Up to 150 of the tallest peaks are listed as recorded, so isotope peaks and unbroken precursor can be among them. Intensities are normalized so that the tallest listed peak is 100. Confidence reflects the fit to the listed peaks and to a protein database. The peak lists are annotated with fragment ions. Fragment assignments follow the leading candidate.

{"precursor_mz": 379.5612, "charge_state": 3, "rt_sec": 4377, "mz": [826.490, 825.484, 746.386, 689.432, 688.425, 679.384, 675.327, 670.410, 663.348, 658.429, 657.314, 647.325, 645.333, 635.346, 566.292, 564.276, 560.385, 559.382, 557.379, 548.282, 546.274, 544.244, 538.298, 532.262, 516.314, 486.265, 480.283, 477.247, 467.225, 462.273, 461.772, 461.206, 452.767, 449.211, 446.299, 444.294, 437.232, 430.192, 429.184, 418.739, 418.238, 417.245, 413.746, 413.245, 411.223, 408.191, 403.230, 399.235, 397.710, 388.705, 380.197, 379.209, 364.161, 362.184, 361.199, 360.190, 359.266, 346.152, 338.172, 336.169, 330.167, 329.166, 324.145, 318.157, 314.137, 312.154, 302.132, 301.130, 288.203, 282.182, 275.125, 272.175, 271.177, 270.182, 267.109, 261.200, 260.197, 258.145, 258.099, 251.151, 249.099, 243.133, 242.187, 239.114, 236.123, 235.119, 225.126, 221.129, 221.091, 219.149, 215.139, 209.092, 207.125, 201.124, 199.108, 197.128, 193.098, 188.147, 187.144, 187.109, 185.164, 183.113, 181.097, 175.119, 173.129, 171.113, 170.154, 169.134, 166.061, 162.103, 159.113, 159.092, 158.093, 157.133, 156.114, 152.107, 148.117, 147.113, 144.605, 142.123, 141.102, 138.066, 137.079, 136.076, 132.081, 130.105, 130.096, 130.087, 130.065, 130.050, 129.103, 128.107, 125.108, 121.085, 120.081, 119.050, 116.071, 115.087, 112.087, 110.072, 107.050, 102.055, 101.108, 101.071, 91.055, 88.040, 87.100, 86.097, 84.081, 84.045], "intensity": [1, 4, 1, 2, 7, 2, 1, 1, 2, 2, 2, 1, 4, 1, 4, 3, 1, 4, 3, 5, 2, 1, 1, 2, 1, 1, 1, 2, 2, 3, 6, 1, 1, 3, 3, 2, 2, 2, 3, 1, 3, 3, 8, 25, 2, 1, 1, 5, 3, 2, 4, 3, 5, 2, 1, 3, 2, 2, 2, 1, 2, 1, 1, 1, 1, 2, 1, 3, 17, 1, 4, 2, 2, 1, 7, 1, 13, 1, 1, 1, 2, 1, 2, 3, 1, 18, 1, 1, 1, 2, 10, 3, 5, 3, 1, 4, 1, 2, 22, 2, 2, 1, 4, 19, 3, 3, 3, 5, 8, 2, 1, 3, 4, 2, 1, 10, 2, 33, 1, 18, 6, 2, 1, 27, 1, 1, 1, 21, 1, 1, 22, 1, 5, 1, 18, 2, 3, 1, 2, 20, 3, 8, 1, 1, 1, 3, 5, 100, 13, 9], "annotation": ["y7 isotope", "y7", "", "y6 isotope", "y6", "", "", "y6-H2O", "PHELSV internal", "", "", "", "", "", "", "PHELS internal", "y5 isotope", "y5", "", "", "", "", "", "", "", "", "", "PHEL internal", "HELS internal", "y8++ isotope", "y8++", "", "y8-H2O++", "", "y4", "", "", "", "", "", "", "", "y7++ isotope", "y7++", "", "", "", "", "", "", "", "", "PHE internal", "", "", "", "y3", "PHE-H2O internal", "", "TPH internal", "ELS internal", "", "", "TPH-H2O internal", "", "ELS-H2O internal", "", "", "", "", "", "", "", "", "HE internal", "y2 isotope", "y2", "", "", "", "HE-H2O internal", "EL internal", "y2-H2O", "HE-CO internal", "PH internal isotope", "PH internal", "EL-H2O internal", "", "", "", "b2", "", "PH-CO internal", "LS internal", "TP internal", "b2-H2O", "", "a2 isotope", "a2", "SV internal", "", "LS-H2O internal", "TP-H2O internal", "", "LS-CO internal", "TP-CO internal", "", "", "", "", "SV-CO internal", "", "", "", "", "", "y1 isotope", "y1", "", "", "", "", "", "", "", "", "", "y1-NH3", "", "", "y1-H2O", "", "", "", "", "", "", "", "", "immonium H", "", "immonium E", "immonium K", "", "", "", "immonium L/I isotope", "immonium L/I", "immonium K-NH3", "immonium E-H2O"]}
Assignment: LTPHELSVLK
Posterior probability: 0.99
Also possible: none in contention
Theoretical neutral mass: 1135.6601 Da | Precursor mass error: +1.5 ppm | Share of listed intensity explained: 60% | Cleavages seen: 8 of 9 | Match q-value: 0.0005 | Measured neutral mass: 1135.662 Da | Order not fixed by the main ion series: L1-T2

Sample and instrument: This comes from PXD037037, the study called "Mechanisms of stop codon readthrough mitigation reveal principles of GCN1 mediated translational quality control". The study covers Caenorhabditis elegans and Homo sapiens. The proteins had been digested by trypsin. For these measurements the instrument was Q Exactive HF and fragmentation was done by HCD.